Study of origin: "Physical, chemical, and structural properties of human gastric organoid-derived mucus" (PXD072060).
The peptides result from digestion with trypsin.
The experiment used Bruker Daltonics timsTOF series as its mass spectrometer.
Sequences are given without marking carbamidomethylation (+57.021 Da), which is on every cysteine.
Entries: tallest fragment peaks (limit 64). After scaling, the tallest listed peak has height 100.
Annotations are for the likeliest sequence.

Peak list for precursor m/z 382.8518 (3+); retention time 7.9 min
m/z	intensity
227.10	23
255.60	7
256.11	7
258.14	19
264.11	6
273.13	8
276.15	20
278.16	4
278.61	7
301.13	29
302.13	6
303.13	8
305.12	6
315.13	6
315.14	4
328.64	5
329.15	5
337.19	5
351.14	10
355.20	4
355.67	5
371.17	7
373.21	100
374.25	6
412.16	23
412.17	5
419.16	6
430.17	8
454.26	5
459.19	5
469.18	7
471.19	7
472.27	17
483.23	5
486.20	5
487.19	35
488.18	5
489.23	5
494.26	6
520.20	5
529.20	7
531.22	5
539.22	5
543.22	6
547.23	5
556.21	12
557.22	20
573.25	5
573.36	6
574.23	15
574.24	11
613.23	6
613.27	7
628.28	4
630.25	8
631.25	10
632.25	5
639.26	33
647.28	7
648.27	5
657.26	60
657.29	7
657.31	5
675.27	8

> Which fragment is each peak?
276.15 = y2, 373.21 = y3, 472.27 = y4, 301.13 = b2, 430.17 = b3, 487.19 = b4, 574.23 = b5, 675.27 = b6, 258.14 = y2-H2O, 355.20 = y3-H2O, 454.26 = y4-H2O, 278.16 = y5-H2O 2+, 412.16 = b3-H2O, 469.18 = b4-H2O, 556.21 = b5-H2O, 278.61 = b5-H2O 2+, 657.26 = b6-H2O, 273.13 = a2, 647.28 = a6

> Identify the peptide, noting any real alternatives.
#1 HYEGSTVPEK 99%

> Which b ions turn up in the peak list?
b2, b3, b4, b5 and b6.